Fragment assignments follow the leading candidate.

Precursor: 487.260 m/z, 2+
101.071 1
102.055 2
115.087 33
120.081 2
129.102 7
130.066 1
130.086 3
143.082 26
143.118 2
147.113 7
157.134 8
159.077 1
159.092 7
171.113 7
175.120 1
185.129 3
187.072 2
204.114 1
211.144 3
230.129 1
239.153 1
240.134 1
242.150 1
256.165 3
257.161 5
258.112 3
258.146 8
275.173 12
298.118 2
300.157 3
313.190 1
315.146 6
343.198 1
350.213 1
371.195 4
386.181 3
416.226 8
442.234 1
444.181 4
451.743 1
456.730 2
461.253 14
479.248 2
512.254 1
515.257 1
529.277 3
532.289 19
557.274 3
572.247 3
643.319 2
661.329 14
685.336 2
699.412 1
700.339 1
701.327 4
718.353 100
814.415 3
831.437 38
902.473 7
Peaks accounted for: Q immonium 101.071, E immonium 102.055, a2 115.087, y1-H2O 129.102, y1-NH3 130.086, b2 143.082, LG-CO internal 143.118, y1 147.113, AL-CO internal 157.134, GE-CO internal 159.077, W immonium 159.092, LG internal 171.113, AL internal 185.129, GE internal 187.072, ALG internal 242.150, b3 256.165, y2-H2O 257.161, y2-NH3 258.146, y2 275.173, LGE internal 300.157, b4 313.190, WQ internal 315.146, ALGE internal 371.195, AWQ internal 386.181, y7 2+ 416.226, b5 442.234, y8 2+ 451.743, y3 461.253, y4-NH3 515.257, y4 532.289, y5-H2O 643.319, y5 661.329, y6-H2O 700.339, y6-NH3 701.327, y6 718.353, y7-NH3 814.415, y7 831.437, y8 902.473
Best hit: AALGEAWQK [confident]
PTMs: none | Theoretical neutral mass: 972.5029 Da | Neutral mass: 972.505 Da

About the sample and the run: The material is from Akkermansia muciniphila ATCC BAA-835. Recorded for this sample: strain: MucT (ATCC BAA-835); material: cells; medium: basal medium; treatment: vehicle control; time: 21 h. The enzyme used for digestion was trypsin. Fragment spectra were generated by HCD and measured on Orbitrap Exploris 480.